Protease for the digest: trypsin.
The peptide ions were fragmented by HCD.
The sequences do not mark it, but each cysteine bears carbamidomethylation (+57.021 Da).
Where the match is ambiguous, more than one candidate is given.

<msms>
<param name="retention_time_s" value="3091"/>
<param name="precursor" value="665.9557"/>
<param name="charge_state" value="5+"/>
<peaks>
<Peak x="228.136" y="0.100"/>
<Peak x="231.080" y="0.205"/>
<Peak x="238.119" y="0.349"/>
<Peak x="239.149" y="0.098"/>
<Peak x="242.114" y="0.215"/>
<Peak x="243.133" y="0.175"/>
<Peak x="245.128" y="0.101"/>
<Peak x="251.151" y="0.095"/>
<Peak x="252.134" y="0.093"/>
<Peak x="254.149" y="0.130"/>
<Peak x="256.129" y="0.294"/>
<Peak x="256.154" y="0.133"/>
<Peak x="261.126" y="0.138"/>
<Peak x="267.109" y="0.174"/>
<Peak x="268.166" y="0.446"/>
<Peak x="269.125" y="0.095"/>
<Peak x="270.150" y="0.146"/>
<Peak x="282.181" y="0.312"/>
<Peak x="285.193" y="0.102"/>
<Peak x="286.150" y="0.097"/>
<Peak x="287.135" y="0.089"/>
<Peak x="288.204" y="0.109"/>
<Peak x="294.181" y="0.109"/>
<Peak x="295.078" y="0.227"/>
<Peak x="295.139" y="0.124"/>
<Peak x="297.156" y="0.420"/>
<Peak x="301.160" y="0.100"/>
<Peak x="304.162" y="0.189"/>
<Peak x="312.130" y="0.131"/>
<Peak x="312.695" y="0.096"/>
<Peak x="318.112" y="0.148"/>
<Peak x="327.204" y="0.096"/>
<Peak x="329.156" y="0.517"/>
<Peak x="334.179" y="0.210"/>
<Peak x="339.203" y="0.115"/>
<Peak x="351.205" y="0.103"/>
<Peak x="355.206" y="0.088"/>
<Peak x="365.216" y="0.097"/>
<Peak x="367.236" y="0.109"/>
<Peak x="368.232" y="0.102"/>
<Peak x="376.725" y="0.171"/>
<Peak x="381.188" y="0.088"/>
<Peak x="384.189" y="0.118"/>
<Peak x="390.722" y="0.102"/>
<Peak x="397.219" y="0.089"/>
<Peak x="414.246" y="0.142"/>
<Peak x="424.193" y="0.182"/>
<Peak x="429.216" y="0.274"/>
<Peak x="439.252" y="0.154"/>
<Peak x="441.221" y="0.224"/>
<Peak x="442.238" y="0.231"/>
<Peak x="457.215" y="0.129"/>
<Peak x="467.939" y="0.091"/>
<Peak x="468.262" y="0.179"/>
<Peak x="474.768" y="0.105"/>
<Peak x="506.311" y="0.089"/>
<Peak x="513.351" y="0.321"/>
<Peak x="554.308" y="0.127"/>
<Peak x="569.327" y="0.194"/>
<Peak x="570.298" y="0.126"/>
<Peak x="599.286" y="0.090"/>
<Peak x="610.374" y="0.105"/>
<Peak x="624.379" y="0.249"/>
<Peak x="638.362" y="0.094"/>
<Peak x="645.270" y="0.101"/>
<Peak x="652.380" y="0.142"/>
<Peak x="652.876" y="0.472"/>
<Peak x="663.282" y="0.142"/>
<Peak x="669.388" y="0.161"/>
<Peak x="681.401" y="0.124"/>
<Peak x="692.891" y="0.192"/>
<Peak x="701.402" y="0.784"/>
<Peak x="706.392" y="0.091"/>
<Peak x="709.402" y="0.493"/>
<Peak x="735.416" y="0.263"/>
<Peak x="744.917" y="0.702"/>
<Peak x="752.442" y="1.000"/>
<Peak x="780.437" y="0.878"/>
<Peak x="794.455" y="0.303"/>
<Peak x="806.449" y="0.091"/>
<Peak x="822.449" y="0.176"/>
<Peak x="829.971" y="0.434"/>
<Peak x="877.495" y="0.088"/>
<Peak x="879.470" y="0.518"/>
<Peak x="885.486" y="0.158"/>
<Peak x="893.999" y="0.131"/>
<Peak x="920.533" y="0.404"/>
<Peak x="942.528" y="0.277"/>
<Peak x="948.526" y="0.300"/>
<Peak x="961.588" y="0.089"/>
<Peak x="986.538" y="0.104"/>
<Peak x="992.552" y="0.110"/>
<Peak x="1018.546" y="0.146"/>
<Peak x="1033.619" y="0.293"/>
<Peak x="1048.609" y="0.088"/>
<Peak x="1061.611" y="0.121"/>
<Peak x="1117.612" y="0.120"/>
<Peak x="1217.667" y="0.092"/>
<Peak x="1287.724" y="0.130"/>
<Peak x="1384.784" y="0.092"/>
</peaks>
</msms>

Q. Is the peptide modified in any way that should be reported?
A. Yes. The peptide carries the following: oxidation on M12 and oxidation on M13.

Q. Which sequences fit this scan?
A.
- GDRLPLGAPALM(+15.99)M(+15.99)SPQAVSPGLVRPDLLHER (prob. 0.99)

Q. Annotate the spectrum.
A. 242.114 internal SPG; 251.151 internal LH; 261.126 internal LM(+15.99); 267.109 internal HE; 268.166 internal PLG; 270.150 b(5)++; 282.181 internal PAL; 286.150 y(2)-H2O; 287.135 y(2)-NH3; 295.078 internal M(+15.99)M(+15.99); 297.156 internal PQA; 301.160 a(3); 304.162 y(2); 312.130 b(3)-NH3; 329.156 b(3); 339.203 internal PLGA; 355.206 b(7)++; 367.236 internal PGLV; 384.189 internal SPQA; 390.722 b(8)++; 414.246 a(4); 424.193 y(3)-NH3; 429.216 internal PALM(+15.99); 439.252 b(9)++; 441.221 y(3); 442.238 b(4); 467.939 y(12)+++; 474.768 b(10)++; 554.308 y(4); 652.380 b(6); 652.876 y(11)++; 663.282 internal PALM(+15.99)M(+15.99)S; 681.401 a(7); 692.891 y(12)-NH3++; 701.402 y(12)++; 709.402 b(7); 744.917 y(13)++; 752.442 a(8); 780.437 b(8); 794.455 y(14)++; 829.971 y(15)++; 877.495 b(9); 879.470 y(7); 885.486 y(16)-NH3++; 893.999 y(16)++; 920.533 a(10); 942.528 y(17)++; 948.526 b(10); 1018.546 y(8)-NH3; 1033.619 a(11); 1061.611 b(11); 1117.612 y(9)-NH3; 1287.724 y(11)-NH3; 1384.784 y(12)-NH3

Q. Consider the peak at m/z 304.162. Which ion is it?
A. The m/z 304.162 peak is y(2), meaning the last 2 residues (ER), charge 1+.

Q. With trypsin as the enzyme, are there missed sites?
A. Cleavage did not occur after R3; the total is 1.

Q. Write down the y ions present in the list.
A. y2, y3, y4, y7, y11, y12, y13, y14, y15, y16 and y17.

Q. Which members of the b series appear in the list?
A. b3, b4, b5, b6, b7, b8, b9, b10 and b11.